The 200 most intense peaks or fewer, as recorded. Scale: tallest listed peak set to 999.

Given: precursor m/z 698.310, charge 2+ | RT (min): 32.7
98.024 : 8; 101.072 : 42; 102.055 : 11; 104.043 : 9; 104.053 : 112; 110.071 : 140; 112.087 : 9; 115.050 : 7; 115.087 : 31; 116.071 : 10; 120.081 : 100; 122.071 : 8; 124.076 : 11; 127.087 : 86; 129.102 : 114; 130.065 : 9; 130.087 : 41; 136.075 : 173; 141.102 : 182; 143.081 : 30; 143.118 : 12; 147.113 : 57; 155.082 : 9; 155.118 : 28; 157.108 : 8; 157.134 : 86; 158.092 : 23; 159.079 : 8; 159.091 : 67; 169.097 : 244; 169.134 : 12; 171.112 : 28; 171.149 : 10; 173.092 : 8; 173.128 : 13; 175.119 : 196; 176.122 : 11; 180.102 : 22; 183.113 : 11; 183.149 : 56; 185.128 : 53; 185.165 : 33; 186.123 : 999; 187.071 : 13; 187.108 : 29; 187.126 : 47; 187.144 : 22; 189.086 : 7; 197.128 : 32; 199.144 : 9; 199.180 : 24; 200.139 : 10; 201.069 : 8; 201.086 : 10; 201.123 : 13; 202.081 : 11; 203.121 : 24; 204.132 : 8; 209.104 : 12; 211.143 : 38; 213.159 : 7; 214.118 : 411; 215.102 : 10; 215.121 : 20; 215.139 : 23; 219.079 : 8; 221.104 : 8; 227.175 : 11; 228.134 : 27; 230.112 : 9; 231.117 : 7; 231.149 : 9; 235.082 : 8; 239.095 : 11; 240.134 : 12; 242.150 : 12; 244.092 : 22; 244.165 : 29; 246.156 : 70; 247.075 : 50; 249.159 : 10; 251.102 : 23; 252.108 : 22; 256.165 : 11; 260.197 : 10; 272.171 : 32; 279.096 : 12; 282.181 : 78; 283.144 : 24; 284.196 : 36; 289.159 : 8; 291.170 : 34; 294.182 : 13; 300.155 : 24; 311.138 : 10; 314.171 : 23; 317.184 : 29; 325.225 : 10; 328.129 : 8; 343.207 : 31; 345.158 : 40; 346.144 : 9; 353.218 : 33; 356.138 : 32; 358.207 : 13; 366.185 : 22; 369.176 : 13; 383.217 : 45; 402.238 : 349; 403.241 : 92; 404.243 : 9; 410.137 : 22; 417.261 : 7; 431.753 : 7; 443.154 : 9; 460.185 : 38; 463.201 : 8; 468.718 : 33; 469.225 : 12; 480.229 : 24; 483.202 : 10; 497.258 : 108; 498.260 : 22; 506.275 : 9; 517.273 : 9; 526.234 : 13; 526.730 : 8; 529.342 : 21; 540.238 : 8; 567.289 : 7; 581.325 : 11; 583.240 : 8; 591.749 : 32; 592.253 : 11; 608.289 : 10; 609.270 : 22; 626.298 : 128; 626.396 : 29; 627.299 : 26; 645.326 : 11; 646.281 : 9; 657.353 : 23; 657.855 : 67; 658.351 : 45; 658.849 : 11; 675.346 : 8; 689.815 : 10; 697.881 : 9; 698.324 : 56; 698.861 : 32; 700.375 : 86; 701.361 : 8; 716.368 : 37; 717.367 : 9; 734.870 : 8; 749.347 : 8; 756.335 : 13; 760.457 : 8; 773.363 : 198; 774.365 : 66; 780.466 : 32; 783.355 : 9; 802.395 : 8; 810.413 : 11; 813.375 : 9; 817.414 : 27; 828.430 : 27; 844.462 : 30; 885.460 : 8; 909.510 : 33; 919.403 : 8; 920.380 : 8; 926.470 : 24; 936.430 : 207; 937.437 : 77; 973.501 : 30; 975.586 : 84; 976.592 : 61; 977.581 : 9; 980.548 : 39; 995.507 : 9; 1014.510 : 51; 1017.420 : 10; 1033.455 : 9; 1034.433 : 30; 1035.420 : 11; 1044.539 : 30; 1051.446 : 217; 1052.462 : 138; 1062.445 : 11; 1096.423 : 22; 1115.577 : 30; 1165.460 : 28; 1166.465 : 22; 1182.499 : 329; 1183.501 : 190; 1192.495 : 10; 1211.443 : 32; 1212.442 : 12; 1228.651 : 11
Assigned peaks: 102.055 (Imm-E), 104.053 (Imm-M), 110.071 (Imm-H), 112.087 (Imm-R-NH3), 120.081 (Imm-F), 136.075 (Imm-Y), 157.108 (y1-H2O), 158.092 (y1-NH3), 175.119 (y1), 176.122 (y1 isotope), 186.123 (a2), 187.126 (a2 isotope), 203.121 (VM-CO internal), 209.104 (HA internal), 214.118 (b2), 215.121 (b2 isotope), 219.079 (MD-CO internal), 231.117 (VM internal), 244.092 (EN internal), 246.156 (y2), 247.075 (MD internal), 251.102 (DY-CO internal), 252.108 (NH internal), 279.096 (DY internal), 283.144 (YF-CO internal), 311.138 (YF internal), 328.129 (b3-NH3), 345.158 (b3), 346.144 (VMD internal), 366.185 (y3-NH3), 383.217 (y3), 410.137 (MDY internal), 443.154 (b4-NH3), 460.185 (b4), 468.718 (y7^2+), 480.229 (y4-NH3), 497.258 (y4), 498.260 (y4 isotope), 526.234 (y8^2+), 583.240 (y9-NH3^2+), 591.749 (y9^2+), 592.253 (y9^2+ isotope), 608.289 (y5-H2O), 609.270 (y5-NH3), 626.298 (y5), 627.299 (y5 isotope), 756.335 (y6-NH3), 773.363 (y6), 774.365 (y6 isotope), 919.403 (y7-NH3), 936.430 (y7), 937.437 (y7 isotope), 1033.455 (y8-H2O), 1034.433 (y8-NH3), 1051.446 (y8), 1165.460 (y9-NH3), 1166.465 (y9-NH3 isotope), 1182.499 (y9), 1183.501 (y9 isotope)
Peptide call: NVMDYFENHAR
Estimated probability: 99%
Modified residues: none | Elemental formula: C60H86N18O19S | Matched intensity: 53% | Backbone bonds with an ion: 9 of 10 | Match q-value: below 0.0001 | Precursor neutral mass: 1394.605 Da

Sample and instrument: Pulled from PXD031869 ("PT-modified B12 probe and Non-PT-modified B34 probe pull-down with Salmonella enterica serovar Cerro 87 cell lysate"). Species of origin: Salmonella enterica subsp. enterica serovar Cerro. Sample details: strain: Cerro 87; material: cell lysate pull-down; medium: LB; treatment: PT-modified DNA probe B12 pull-down. The digest was prepared with trypsin. Analysis was carried out on Q Exactive.